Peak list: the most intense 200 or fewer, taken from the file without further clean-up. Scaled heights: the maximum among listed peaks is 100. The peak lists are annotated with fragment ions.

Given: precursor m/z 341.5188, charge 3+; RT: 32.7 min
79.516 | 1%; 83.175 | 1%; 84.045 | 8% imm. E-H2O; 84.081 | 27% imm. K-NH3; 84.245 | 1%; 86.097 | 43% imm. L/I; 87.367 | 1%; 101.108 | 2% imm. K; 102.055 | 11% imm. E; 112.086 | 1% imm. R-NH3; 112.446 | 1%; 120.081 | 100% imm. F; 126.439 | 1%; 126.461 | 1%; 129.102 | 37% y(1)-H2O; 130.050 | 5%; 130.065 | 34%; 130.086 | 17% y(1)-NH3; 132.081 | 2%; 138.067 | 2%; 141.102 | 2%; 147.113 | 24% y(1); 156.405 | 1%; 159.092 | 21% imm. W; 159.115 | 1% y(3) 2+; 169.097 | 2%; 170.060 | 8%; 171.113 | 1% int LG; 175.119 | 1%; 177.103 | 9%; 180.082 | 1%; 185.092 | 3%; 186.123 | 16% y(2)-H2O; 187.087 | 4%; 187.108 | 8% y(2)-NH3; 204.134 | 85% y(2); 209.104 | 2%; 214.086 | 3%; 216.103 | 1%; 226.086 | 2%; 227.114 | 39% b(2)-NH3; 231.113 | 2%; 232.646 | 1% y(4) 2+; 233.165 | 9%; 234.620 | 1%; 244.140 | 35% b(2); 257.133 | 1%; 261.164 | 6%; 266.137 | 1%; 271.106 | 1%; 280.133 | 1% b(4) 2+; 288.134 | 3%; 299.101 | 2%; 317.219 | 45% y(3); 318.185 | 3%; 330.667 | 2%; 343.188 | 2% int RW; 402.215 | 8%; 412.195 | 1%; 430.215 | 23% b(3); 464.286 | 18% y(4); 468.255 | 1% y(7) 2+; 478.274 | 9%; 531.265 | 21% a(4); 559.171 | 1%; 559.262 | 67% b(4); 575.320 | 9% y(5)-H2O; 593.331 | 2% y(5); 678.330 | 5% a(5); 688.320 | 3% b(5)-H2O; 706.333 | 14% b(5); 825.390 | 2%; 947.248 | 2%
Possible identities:
1) SRWEFLGK (0.99)
Formula: C48H71N13O12
Theoretical neutral mass: 1021.5345 Da
Backbone bonds with an ion: 7 of 7
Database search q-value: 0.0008
Protein: Glucose-6-phosphate 1-epimerase (SMACR_04833, A0A8S8ZRA4)
Protein positions: 109-116
Species: Sordaria macrospora
Order not fixed by the main ion series: none

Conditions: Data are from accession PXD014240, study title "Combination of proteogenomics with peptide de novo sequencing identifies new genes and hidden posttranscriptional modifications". The origin of the sample is Sordaria macrospora. Conditions of this sample: strain: R19027 (wild type); genotype: wild type; genome: PRJNA391581; material: mycelium; time: 7 days; medium: BMM liquid medium; method: trypsin digestion, pH 8. Proteins were cut into peptides with trypsin.